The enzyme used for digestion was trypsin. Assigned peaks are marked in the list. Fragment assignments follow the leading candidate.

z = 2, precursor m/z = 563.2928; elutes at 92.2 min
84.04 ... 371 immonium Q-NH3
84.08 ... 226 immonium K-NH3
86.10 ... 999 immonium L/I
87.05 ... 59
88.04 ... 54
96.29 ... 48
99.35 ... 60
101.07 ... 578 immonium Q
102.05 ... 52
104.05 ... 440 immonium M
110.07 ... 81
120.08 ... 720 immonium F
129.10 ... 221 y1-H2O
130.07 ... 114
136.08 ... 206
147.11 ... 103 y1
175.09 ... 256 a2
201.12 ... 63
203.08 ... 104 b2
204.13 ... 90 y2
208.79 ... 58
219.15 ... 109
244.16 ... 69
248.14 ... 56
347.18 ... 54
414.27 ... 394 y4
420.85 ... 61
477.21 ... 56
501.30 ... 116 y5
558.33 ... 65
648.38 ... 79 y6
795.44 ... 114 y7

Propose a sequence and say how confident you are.
MAQFFSPLGK - firm